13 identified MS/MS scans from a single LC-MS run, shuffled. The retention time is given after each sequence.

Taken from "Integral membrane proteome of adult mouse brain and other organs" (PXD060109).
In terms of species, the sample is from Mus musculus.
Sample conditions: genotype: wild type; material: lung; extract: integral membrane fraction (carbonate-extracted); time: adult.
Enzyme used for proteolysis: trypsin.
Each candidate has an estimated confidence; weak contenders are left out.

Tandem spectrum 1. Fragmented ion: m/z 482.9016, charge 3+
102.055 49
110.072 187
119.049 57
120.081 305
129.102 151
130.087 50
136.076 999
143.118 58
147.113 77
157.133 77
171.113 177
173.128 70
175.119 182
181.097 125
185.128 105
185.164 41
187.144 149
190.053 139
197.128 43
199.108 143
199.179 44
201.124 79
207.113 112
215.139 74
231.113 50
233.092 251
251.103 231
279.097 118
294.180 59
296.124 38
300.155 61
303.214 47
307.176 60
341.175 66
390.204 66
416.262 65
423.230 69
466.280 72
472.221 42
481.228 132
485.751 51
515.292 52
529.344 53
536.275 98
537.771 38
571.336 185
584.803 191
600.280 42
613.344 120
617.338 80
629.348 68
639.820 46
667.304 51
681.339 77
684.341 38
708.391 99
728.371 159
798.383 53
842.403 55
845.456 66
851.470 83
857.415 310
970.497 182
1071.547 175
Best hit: YDPTIEDFYRK
Probability: 0.99
Fragment ions:
102.055	imm(E)
120.081	imm(F)
129.102	y1-H2O
130.087	y1-NH3
136.076	imm(Y)
147.113	y1
171.113	int. PT-CO
181.097	int. PT-H2O
187.144	int. TI-CO
197.128	int. TI-H2O
199.108	int. PT
215.139	int. TI
251.103	a2
279.097	b2
303.214	y2
307.176	y4²⁺
390.204	y9³⁺
466.280	y3
485.751	y7²⁺
536.275	y8²⁺
584.803	y9²⁺
613.344	y4
728.371	y5
857.415	y6
970.497	y7
1071.547	y8
Retention time: 85.2 min

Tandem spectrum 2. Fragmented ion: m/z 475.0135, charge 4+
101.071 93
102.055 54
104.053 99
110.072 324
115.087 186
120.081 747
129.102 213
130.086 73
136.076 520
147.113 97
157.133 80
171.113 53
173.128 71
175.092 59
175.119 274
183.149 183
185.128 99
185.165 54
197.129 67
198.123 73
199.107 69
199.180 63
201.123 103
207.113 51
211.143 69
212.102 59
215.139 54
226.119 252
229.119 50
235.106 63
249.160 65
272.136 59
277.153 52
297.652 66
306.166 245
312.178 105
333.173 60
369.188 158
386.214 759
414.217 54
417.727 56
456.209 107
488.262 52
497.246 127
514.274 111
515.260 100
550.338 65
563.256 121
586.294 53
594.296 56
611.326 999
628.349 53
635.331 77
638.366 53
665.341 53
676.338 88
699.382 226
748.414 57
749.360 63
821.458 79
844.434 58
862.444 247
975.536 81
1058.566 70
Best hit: IYHTIAYLTPLPQPNR
Probability: 0.99
Fragment ions:
101.071	imm(Q)
110.072	imm(H)
136.076	imm(Y)
157.133	int. IA-CO
171.113	int. TP-CO
175.119	y1
183.149	int. PL-CO
185.128	int. IA
197.129	int. TI-H2O
198.123	int. PQ-CO
199.107	int. TP
207.113	int. AY-CO
211.143	int. PL
212.102	int. PN
215.139	int. TI
226.119	int. PQ
235.106	int. AY
249.160	a2
272.136	y2-NH3
277.153	b2
297.652	y5-NH3²⁺
306.166	y5²⁺
369.188	y3-NH3
386.214	y3
414.217	b3
488.262	b8²⁺
497.246	b4-H2O
514.274	y4
515.260	b4
594.296	y5-NH3
611.326	y5
628.349	b5
699.382	b6
821.458	y7
844.434	b7-H2O
862.444	b7
975.536	b8
1058.566	b9-H2O
Retention time: 95.4 min

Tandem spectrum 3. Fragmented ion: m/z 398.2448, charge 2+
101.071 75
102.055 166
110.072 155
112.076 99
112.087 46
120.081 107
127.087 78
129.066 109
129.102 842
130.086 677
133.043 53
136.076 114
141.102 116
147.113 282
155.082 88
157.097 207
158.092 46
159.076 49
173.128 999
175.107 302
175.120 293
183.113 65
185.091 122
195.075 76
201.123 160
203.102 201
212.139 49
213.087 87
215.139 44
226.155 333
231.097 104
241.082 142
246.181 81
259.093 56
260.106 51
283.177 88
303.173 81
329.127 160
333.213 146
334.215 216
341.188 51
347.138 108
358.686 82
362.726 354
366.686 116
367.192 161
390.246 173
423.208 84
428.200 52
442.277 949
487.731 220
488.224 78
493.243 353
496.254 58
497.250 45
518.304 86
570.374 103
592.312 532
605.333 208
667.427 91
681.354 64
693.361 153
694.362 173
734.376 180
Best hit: AGPKPGLR
Probability: 0.99
Fragment ions:
101.071	a2
112.087	imm(R-NH3)
129.066	b2
158.092	y1-NH3
175.120	y1
334.215	y6²⁺
362.726	y7²⁺
442.277	y4
570.374	y5
667.427	y6
Retention time: 21.7 min

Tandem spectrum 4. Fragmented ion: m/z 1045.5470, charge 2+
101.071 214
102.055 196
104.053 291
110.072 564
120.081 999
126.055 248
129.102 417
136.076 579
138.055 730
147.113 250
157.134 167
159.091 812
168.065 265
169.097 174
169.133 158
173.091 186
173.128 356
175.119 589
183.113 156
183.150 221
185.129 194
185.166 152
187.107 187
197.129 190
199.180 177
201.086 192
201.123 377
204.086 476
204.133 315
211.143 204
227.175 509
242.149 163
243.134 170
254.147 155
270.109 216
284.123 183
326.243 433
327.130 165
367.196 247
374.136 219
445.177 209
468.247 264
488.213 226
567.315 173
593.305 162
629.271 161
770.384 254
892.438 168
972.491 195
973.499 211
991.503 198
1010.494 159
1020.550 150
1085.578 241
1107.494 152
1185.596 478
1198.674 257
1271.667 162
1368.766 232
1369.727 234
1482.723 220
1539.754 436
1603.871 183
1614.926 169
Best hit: SDVWSFGILLYEIVTYGK
Probability: 0.98
Fragment ions:
102.055	imm(E)
120.081	imm(F)
129.102	y1-H2O
136.076	imm(Y)
147.113	y1
159.091	imm(W)
187.107	y2-NH3
204.133	y2
284.123	b3-H2O
367.196	y3
468.247	y4
488.213	b4
567.315	y5
972.491	y8
973.499	y8+i
1085.578	y9
1198.674	y10
1368.766	y12
Retention time: 151.9 min

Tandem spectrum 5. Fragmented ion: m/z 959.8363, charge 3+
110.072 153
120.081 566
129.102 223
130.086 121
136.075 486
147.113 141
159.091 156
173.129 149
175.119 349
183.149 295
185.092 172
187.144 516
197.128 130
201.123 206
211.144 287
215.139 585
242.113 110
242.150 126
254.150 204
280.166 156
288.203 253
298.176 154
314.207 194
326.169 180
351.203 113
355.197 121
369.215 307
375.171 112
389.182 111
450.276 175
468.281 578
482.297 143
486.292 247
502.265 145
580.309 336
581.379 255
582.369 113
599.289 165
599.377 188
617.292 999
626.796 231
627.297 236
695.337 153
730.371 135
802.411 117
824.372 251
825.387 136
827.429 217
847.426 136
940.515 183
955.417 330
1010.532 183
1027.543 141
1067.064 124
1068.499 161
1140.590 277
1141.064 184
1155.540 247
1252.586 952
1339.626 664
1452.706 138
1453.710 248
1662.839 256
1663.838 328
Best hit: TIVTALPGSFLDPLLSPSLMEDYELR
Probability: 0.99
Fragment ions:
120.081	imm(F)
136.075	imm(Y)
173.129	int. VT-CO
175.119	y1
183.149	int. LP-CO
185.092	int. SP
187.144	a2
197.128	b2-H2O
201.123	int. VT
211.144	int. LP
215.139	b2
242.113	int. PGS
280.166	int. LSP-H2O
288.203	y2
298.176	int. LSP
314.207	b3
326.169	int. LDP
355.197	int. LPGS
389.182	int. PGSF
468.281	b5-H2O
486.292	b5
502.265	int. PGSFL
580.309	y4
599.377	b6
617.292	int. PGSFLD
626.796	y10²⁺
627.297	y10²⁺+i
695.337	y5
824.372	y6
955.417	y7
1068.499	y8
1155.540	y9
1252.586	y10
1339.626	y11
1452.706	y12
1662.839	y14
1663.838	y14+i
Retention time: 143.4 min

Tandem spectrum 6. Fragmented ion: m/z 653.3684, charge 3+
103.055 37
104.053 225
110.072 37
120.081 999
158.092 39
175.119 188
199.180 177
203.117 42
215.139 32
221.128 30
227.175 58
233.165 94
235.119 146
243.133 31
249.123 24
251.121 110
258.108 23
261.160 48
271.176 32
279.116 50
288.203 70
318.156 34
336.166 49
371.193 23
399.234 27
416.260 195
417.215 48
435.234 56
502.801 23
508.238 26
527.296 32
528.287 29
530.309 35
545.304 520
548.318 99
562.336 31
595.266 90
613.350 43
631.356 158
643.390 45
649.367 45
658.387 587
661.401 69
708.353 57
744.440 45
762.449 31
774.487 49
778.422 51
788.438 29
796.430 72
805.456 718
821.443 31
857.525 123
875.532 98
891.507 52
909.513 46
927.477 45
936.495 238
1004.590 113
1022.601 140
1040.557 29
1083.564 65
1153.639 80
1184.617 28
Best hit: LIPHTVLTFMFLEQLR
Probability: 0.99
Fragment ions:
104.053	imm(M)
110.072	imm(H)
120.081	imm(F)
158.092	y1-NH3
175.119	y1
199.180	a2
215.139	int. LT
221.128	int. TF-CO
227.175	b2
233.165	int. FL-CO
235.119	int. PH
243.133	int. LE
249.123	int. TF
251.121	int. FM-CO
258.108	int. EQ
261.160	int. FL
271.176	y2-NH3
279.116	int. FM
288.203	y2
318.156	int. PHT-H2O
336.166	int. PHT
371.193	int. LEQ
399.234	y3-NH3
416.260	y3
435.234	int. PHTV
502.801	b9-H2O²⁺
527.296	y4-H2O
545.304	y4
548.318	int. PHTVL
562.336	b5
643.390	b6-H2O
649.367	int. PHTVLT
658.387	y5
661.401	b6
774.487	b7
805.456	y6
857.525	b8-H2O
875.532	b8
936.495	y7
1004.590	b9-H2O
1022.601	b9
1083.564	y8
1153.639	b10
1184.617	y9
Retention time: 137.6 min

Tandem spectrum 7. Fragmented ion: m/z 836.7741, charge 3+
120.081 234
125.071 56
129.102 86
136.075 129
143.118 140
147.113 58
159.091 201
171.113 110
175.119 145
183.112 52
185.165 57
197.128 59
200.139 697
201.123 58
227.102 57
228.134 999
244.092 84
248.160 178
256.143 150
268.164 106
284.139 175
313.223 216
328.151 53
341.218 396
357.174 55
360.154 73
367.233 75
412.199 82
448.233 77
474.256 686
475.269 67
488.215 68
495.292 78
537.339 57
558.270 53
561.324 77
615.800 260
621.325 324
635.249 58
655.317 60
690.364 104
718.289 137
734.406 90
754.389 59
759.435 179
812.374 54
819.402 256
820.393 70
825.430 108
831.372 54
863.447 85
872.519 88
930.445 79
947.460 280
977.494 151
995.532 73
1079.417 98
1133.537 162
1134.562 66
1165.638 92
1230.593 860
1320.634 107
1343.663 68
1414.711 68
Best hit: GIGLPVAVQC[Carbamidomethyl]VALPWQEELC[Carbamidomethyl]LR
Probability: 0.99
Fragment ions:
143.118	a2
159.091	imm(W)
171.113	b2
175.119	y1
197.128	int. PV
200.139	a3
228.134	b3
256.143	int. PW-CO
268.164	int. GLP
284.139	int. PW
313.223	a4
341.218	b4
367.233	int. GLPV
412.199	int. PWQ
448.233	y3
495.292	int. PVAVQ
537.339	b6
558.270	y8-H2O²⁺
615.800	y9²⁺
690.364	y5
819.402	y6
947.460	y7
977.494	y16-H2O²⁺
995.532	b10
1133.537	y8
1165.638	b12
1230.593	y9
1414.711	y11
Apparently also in the isolation window: NIIPFDQM[Oxidation]TIDDLNEIFPETK (3+), giving y1 147.113, y2 248.160, y4 474.256, y5 621.325, y6 734.406, y7 863.447, y11 1320.634
Retention time: 138.3 min

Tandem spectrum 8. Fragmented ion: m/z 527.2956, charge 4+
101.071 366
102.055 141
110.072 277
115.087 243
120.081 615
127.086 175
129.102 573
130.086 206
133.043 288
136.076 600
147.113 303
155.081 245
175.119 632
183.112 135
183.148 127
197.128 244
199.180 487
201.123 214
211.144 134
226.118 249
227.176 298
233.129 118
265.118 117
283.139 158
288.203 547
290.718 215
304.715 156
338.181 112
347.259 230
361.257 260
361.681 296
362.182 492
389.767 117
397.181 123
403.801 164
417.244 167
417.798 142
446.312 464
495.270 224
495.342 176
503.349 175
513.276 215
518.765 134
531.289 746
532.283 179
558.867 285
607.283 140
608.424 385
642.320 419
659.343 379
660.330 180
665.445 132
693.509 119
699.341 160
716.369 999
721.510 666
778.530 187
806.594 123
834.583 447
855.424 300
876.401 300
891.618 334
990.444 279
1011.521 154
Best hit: KRPIILIGPQNC[Carbamidomethyl]GQNELR
Probability: 0.99
Fragment ions:
101.071	imm(Q)
102.055	imm(E)
127.086	int. GP-CO
133.043	imm(C(cam))
155.081	int. GP
175.119	y1
183.148	int. PI-CO
199.180	int. II-CO
211.144	int. PI
226.118	int. PQ
227.176	int. II
283.139	int. GPQ
288.203	y2
304.715	b5²⁺
361.257	b6²⁺
397.181	int. GPQN
417.244	y3
417.798	b7²⁺
446.312	b8²⁺
495.270	y17⁴⁺
495.342	b4
513.276	y4-H2O
531.289	y4
558.867	b10²⁺
608.424	b5
642.320	y5-NH3
659.343	y5
693.509	a6
699.341	y6-NH3
716.369	y6
721.510	b6
806.594	a7
834.583	b7
876.401	y7
891.618	b8
990.444	y8
Retention time: 71.6 min

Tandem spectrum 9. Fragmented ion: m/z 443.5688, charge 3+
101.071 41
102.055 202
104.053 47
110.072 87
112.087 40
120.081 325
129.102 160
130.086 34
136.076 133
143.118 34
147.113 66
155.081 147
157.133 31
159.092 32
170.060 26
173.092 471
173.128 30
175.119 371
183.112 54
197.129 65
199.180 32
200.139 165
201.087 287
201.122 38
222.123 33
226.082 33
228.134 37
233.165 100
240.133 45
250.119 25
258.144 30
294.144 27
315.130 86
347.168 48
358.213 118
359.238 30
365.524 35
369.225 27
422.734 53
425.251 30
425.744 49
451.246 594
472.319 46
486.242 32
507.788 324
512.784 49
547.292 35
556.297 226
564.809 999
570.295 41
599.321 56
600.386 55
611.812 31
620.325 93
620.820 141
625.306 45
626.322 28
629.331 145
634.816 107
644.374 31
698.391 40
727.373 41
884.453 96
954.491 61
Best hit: AENLGEVLRGDR
Probability: 0.99
Fragment ions:
102.055	imm(E)
112.087	imm(R-NH3)
173.092	a2
175.119	y1
200.139	int. NL-CO
201.087	b2
228.134	int. NL
315.130	b3
347.168	y3
358.213	y6²⁺
422.734	y7²⁺
451.246	y8²⁺
486.242	y4-NH3
507.788	y9²⁺
556.297	y10-NH3²⁺
564.809	y10²⁺
599.321	y5-NH3
620.325	y11-H2O²⁺
620.820	y11-NH3²⁺
629.331	y11²⁺
698.391	y6-NH3
884.453	y8-NH3
Retention time: 73.3 min

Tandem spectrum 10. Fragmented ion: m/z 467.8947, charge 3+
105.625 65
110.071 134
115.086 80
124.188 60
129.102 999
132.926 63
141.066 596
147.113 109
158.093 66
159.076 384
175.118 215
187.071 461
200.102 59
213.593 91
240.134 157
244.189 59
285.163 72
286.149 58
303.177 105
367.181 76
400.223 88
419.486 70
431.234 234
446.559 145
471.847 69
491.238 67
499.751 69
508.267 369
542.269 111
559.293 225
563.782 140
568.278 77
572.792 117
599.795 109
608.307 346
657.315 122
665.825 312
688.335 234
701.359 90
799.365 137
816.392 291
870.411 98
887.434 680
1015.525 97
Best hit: ADAEKAQEQQQR
Probability: 0.99
Fragment ions:
158.093	y1-NH3
159.076	a2
175.118	y1
187.071	b2
200.102	int. AQ
286.149	y2-NH3
303.177	y2
431.234	y3
499.751	y8-NH3²⁺
508.267	y8²⁺
542.269	y4-NH3
559.293	y4
563.782	y9-H2O²⁺
572.792	y9²⁺
599.795	y10-NH3²⁺
608.307	y10²⁺
665.825	y11²⁺
688.335	y5
799.365	y6-NH3
816.392	y6
870.411	y7-NH3
887.434	y7
1015.525	y8
Retention time: 13.4 min

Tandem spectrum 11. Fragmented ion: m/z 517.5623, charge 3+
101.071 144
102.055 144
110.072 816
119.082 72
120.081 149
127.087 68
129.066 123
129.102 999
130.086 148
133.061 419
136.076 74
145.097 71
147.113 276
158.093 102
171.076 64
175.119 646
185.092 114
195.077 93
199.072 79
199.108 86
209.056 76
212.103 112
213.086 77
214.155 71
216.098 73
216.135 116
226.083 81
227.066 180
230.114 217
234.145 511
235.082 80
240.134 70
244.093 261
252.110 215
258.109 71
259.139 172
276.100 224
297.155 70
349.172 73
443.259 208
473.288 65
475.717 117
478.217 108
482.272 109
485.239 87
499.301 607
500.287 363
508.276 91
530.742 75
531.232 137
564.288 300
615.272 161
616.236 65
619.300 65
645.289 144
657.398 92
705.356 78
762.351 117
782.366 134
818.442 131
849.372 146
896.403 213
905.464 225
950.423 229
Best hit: DQQTQTSFHEDSK
Probability: 0.99
Fragment ions:
101.071	imm(Q)
102.055	imm(E)
110.072	imm(H)
120.081	imm(F)
129.102	y1-H2O
130.086	y1-NH3
147.113	y1
216.098	a2
216.135	y2-H2O
226.083	b2-H2O
227.066	b2-NH3
234.145	y2
244.093	b2
349.172	y3
475.717	y8²⁺
478.217	y4
530.742	y9-H2O²⁺
531.232	y9-NH3²⁺
615.272	y5
645.289	y11-H2O²⁺
762.351	y6
849.372	y7
950.423	y8
Retention time: 29.9 min

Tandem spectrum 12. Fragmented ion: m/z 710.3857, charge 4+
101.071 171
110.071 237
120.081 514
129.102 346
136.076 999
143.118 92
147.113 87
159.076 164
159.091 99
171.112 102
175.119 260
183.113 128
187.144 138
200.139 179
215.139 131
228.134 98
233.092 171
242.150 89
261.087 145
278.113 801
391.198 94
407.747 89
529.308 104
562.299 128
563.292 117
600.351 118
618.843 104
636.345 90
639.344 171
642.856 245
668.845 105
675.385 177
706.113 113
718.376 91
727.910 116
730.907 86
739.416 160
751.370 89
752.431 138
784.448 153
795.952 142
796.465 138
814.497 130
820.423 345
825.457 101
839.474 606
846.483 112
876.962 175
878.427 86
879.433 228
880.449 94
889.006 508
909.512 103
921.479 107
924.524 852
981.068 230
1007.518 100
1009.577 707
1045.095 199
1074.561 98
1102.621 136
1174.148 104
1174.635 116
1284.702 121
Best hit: YNLTGSNAGLAVSLQLLHGDIEQIRR
Probability: 0.99
Fragment ions:
101.071	imm(Q)
110.071	imm(H)
136.076	imm(Y)
143.118	int. GL-CO
159.076	int. TG
171.112	int. GL
175.119	y1
187.144	int. LT-CO
200.139	int. NL-CO
215.139	int. LT
228.134	int. NL
242.150	int. LQ
261.087	b2-NH3
278.113	b2
391.198	b3
407.747	y6²⁺
562.299	y9²⁺
618.843	y10²⁺
675.385	y11²⁺
730.907	y12-NH3²⁺
739.416	y12²⁺
795.952	y13²⁺
839.474	y14²⁺
889.006	y15²⁺
924.524	y16²⁺
981.068	y17²⁺
1009.577	y18²⁺
1045.095	y19²⁺
1174.148	y22²⁺
Retention time: 131.3 min

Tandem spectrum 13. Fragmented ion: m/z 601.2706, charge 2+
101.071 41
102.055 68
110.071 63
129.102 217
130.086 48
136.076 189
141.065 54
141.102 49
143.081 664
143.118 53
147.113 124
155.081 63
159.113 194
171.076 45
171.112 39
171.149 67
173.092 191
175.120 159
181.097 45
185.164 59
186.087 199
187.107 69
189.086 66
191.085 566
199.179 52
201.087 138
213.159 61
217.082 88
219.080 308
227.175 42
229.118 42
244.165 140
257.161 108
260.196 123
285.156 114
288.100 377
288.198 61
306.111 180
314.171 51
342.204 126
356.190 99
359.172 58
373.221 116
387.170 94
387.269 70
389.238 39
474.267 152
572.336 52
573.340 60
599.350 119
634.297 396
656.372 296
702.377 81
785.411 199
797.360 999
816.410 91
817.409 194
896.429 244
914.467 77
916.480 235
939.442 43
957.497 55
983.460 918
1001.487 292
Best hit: SMSVYC[Carbamidomethyl]TPTR
Probability: 0.99
Fragment ions:
136.076	imm(Y)
159.113	int. SV-CO
175.120	y1
187.107	int. SV
191.085	a2
219.080	b2
288.100	b3-H2O
306.111	b3
356.190	y3-NH3
373.221	y3
387.170	b4-H2O
474.267	y4
634.297	y5
797.360	y6
896.429	y7
983.460	y8
Retention time: 53.6 min